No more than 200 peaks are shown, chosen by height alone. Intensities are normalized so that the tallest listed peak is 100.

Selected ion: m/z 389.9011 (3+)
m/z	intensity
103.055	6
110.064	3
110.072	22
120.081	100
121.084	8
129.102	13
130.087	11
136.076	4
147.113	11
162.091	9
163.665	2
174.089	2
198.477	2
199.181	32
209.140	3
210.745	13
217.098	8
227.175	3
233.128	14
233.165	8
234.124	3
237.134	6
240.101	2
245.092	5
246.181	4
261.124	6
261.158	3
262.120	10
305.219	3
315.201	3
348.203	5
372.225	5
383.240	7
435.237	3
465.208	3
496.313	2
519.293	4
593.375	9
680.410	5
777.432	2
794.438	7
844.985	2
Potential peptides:
  LLFNSPLHVK: almost certain, 99%
Modified residues: none
Elemental formula: C56H90N14O13
Theoretical neutral mass: 1166.6812 Da
Explained intensity: 73%
Bonds covered: 6 of 9
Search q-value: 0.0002
Source protein: sn-glycerol-3-phosphate-binding periplasmic protein UgpB (ugpB, Q0K995)
Measured neutral mass: 1166.681 Da
Residues whose order the peaks leave open: F3-N4, P6-L7
Fragment ions:
m/z 110.072: imm H
m/z 120.081: imm F
m/z 121.084: imm F M+1
m/z 129.102: y1-H2O
m/z 130.087: y1-NH3
m/z 147.113: y1
m/z 199.181: a2
m/z 209.140: int. HV-CO
m/z 227.175: b2
m/z 233.165: int. LF-CO
m/z 234.124: int. FN-CO
m/z 237.134: int. HV
m/z 246.181: y2
m/z 261.158: int. LF
m/z 262.120: int. FN
m/z 348.203: int. PLH
m/z 383.240: y3
m/z 435.237: int. SPLH
m/z 519.293: y9-NH3^2+
m/z 593.375: y5
m/z 680.410: y6
m/z 777.432: y7-NH3

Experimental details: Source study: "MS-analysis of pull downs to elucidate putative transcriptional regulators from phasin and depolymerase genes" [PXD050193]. The sample under study is from Cupriavidus necator H16. Sample details: strain: Re2058/pCB113 (derived from H16); material: promoter pull-down eluate from crude protein extract; medium: mineral salts medium with canola oil and urea; treatment: promoter DNA pull-down. Enzyme: trypsin. Data acquired on Q Exactive HF. Where isotope peaks gave a fragment's charge, it was converted to its singly charged m/z.